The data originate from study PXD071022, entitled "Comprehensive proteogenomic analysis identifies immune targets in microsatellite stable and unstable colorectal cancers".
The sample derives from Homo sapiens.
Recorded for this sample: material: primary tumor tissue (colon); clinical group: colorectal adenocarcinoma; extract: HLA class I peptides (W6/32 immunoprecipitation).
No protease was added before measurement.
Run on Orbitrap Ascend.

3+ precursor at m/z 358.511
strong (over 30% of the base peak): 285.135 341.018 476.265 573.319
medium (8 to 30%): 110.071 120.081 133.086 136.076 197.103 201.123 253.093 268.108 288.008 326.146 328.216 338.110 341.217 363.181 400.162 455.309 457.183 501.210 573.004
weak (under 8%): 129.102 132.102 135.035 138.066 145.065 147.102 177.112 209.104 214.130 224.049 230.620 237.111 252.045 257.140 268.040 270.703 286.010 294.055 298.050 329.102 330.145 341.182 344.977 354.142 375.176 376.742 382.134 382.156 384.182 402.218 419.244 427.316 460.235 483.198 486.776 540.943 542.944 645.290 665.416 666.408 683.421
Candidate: FHDTPGRML
Confidence in the match: very strong, 99%
PTMs: none
Theoretical neutral mass: 1072.5124 Da
Intensity explained: 39%
Source protein: Acetyl-CoA carboxylase 2 (ACACB, O00763)
Protein's organism: Homo sapiens
Observed mass: 1072.511 Da
Residues the ladder does not order: F1-H2, R7-M8
Matched peaks: 110.071 -> immonium H, 120.081 -> immonium F, 132.102 -> y1, 257.140 -> a2, 285.135 -> b2, 354.142 -> int. HDT, 382.156 -> b3-H2O, 400.162 -> b3, 402.218 -> y3-NH3, 419.244 -> y3, 476.265 -> y4, 483.198 -> b4-H2O, 501.210 -> b4, 573.319 -> y5